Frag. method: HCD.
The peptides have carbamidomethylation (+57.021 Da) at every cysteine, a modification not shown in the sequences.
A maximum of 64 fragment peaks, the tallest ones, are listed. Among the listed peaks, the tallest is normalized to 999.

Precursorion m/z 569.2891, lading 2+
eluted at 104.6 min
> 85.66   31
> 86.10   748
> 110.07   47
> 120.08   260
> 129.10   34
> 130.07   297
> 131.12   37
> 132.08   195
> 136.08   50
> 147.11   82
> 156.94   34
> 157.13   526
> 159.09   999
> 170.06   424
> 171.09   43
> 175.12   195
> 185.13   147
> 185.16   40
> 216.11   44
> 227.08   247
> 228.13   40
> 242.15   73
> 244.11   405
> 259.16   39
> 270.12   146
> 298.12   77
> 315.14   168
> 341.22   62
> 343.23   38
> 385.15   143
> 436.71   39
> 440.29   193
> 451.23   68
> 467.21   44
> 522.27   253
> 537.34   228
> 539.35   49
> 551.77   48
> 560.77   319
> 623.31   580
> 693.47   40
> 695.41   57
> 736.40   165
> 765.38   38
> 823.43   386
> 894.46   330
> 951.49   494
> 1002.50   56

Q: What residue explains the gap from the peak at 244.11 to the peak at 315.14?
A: Gap of 71.03 observed, consistent with residue mass 71.04 for alanine (A).

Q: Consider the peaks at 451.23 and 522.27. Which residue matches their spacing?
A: That is a gap of 71.04, so it matches alanine (A) (residue mass 71.04).

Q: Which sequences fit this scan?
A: WGASLTAFER 99%

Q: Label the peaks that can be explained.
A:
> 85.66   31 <?>
> 86.10   748 <immonium L/I>
> 110.07   47 <?>
> 120.08   260 <immonium F>
> 129.10   34 <?>
> 130.07   297 <?>
> 131.12   37 <?>
> 132.08   195 <?>
> 136.08   50 <?>
> 147.11   82 <?>
> 156.94   34 <?>
> 157.13   526 <?>
> 159.09   999 <immonium W>
> 170.06   424 <?>
> 171.09   43 <?>
> 175.12   195 <y1>
> 185.13   147 <?>
> 185.16   40 <?>
> 216.11   44 <a2>
> 227.08   247 <?>
> 228.13   40 <?>
> 242.15   73 <?>
> 244.11   405 <b2>
> 259.16   39 <?>
> 270.12   146 <?>
> 298.12   77 <?>
> 315.14   168 <b3>
> 341.22   62 <?>
> 343.23   38 <?>
> 385.15   143 <?>
> 436.71   39 <?>
> 440.29   193 <?>
> 451.23   68 <y3>
> 467.21   44 <?>
> 522.27   253 <y4>
> 537.34   228 <?>
> 539.35   49 <?>
> 551.77   48 <?>
> 560.77   319 <prec-17^2+>
> 623.31   580 <y5>
> 693.47   40 <?>
> 695.41   57 <?>
> 736.40   165 <y6>
> 765.38   38 <?>
> 823.43   386 <y7>
> 894.46   330 <y8>
> 951.49   494 <y9>
> 1002.50   56 <?>